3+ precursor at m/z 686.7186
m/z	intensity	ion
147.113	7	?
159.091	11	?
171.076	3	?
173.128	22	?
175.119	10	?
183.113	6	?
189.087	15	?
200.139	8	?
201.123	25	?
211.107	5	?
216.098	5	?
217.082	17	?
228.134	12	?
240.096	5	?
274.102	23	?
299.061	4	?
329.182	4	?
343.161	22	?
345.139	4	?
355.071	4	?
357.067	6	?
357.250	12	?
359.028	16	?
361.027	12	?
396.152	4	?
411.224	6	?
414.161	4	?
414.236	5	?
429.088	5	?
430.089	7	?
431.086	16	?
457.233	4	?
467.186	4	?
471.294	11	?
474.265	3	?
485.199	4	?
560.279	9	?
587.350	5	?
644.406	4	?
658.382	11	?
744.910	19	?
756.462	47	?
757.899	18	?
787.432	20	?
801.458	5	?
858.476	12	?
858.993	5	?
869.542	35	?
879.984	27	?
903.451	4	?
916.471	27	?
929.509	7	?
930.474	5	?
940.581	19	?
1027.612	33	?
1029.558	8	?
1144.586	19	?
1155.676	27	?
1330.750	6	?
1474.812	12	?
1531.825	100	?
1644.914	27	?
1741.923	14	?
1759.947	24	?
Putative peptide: none found
Observed mass: 2057.134 Da

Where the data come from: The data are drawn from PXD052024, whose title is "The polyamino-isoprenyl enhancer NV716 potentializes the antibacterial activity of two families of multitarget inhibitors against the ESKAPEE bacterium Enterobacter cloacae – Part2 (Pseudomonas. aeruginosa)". The origin of the sample is Pseudomonas aeruginosa BWHPSA046. The sample: strain: PAO1; material: total cell lysate; extract: streptavidin enrichment of desthiobiotin-clicked proteins. Proteins were subjected to digestion with trypsin. Analysis was carried out on Q Exactive Plus. These are deconvoluted peaks, so an ion of higher charge, the precursor included, can appear at its 1+ m/z.